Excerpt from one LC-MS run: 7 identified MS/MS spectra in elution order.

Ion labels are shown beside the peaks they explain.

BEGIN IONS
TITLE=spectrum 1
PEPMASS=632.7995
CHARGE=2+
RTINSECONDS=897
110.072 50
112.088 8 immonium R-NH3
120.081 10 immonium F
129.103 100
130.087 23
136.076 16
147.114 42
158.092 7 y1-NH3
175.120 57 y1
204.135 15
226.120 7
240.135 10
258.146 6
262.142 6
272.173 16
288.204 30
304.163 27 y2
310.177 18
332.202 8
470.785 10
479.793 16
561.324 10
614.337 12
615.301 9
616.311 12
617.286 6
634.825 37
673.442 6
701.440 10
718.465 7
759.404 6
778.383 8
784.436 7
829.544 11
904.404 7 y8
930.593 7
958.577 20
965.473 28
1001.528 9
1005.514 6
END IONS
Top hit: GFREEAAEAER (confidence 85%)

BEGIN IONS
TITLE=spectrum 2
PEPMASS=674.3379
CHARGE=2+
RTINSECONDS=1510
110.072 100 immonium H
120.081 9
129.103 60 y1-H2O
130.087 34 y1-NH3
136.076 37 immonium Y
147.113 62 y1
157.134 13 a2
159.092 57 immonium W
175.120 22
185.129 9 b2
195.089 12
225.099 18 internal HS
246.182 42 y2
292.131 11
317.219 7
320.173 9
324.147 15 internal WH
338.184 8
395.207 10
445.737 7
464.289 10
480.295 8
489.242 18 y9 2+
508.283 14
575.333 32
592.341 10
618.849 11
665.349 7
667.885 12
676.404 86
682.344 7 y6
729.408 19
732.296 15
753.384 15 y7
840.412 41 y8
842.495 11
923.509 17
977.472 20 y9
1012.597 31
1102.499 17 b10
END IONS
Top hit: LAWHSAGTYDVK (confidence 99%)

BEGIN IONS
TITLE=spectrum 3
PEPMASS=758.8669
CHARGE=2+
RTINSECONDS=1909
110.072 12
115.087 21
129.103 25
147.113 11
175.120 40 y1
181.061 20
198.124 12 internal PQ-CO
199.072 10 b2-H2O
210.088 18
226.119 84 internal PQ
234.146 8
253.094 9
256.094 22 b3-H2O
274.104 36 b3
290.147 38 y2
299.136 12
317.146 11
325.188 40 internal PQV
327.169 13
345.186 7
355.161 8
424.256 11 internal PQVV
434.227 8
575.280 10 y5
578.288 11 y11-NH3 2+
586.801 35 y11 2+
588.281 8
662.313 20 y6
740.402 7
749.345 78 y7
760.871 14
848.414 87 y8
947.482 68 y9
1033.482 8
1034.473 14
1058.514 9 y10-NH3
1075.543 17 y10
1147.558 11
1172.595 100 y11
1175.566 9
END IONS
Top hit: ESGAPQVVSSGLDDR (confidence 99%)

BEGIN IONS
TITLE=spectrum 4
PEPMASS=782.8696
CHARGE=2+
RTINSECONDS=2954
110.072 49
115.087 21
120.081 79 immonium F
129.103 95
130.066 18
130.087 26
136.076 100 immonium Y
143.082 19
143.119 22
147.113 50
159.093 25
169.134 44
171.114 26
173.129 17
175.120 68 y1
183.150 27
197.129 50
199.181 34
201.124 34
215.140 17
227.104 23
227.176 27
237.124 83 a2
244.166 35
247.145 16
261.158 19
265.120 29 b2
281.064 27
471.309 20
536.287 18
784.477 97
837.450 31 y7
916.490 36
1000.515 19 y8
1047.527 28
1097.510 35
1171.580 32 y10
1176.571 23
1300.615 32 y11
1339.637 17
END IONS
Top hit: TYEGNYSDFIISR (confidence 90%)
Another precursor seems to contribute: ILYEMGGVTENIAR/2 at m/z 783.41, with 227.18 b2, 916.49 y9, 1047.53 y10, 1176.57 y11, 1339.64 y12

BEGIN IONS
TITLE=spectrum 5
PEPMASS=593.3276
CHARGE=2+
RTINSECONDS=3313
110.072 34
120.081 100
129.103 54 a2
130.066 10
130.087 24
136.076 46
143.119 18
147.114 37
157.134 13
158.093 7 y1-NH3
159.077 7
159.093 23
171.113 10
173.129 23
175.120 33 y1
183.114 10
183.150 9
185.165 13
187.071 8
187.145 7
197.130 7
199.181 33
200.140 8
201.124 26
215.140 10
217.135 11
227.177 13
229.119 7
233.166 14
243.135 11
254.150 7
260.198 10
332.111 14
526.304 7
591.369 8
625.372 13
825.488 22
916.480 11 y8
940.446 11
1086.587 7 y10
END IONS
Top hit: VGLDDADVLIR (confidence 90%)

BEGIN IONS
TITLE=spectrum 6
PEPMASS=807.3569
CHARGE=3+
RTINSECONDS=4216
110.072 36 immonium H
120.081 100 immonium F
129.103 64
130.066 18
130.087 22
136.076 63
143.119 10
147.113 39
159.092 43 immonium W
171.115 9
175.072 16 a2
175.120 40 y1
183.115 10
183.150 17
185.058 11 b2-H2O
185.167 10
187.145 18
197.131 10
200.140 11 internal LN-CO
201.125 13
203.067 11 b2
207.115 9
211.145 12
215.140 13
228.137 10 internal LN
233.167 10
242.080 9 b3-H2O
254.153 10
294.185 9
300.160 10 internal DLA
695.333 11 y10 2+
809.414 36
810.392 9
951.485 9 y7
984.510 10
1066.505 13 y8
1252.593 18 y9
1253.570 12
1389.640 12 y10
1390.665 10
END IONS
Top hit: DSGSAEANDLAHWDLNFWSER (confidence 90%)

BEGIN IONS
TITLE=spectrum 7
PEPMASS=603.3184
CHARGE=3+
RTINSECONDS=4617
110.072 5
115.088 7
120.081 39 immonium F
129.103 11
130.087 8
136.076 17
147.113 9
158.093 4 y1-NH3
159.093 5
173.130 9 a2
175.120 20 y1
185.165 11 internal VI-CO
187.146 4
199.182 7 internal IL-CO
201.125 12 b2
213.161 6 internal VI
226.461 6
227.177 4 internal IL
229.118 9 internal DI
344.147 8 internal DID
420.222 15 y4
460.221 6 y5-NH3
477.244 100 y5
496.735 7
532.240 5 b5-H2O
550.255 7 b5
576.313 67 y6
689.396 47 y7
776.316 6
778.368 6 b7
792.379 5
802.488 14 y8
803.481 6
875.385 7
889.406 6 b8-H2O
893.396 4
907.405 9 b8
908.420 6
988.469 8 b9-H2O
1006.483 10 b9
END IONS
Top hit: LSFSDIDEVILVGGSTR (confidence 99%)

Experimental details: The enzyme used for digestion was trypsin. The peptide ions were fragmented by HCD.